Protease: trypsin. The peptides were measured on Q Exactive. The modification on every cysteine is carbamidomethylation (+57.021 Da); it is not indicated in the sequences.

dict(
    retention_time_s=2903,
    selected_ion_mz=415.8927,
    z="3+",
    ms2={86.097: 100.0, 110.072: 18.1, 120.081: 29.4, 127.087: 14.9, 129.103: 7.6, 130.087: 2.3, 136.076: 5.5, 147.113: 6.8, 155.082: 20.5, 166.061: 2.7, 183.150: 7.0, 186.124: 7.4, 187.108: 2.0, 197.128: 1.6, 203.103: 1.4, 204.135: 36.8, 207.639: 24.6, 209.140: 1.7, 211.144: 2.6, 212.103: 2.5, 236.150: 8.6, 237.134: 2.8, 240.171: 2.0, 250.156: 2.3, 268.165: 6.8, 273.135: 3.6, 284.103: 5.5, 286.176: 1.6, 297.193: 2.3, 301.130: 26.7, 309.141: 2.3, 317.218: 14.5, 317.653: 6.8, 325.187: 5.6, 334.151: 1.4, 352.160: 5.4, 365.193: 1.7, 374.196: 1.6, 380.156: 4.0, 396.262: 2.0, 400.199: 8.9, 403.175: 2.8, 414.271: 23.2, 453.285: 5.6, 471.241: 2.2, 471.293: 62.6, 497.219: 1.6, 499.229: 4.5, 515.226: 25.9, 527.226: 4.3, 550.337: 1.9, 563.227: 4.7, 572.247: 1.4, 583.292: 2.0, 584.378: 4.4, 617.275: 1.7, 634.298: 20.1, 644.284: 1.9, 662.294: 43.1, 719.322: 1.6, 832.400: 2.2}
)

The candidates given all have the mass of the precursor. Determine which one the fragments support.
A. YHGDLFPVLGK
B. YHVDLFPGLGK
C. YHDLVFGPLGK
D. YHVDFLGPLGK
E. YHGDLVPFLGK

Candidate D, YHVDFLGPLGK.

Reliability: confident, 99%
Ion assignments: 86.097 -> imm(L/I); 110.072 -> imm(H); 120.081 -> imm(F); 127.087 -> int. GP-CO; 129.103 -> y1-H2O; 130.087 -> y1-NH3; 136.076 -> imm(Y); 147.113 -> y1; 155.082 -> int. GP; 183.150 -> int. PL-CO; 186.124 -> y2-H2O; 187.108 -> y2-NH3; 204.135 -> y2; 207.639 -> y4 2+; 209.140 -> int. HV-CO; 211.144 -> int. PL; 236.150 -> y5 2+; 237.134 -> int. HV; 268.165 -> int. LGP; 273.135 -> a2; 301.130 -> b2; 317.218 -> y3; 325.187 -> int. GPLG; 352.160 -> int. HVD; 396.262 -> y4-H2O; 400.199 -> b3; 414.271 -> y4; 471.293 -> y5; 497.219 -> b4-H2O; 499.229 -> int. HVDF; 515.226 -> b4; 584.378 -> y6; 634.298 -> a5; 644.284 -> b5-H2O; 662.294 -> b5; 832.400 -> b7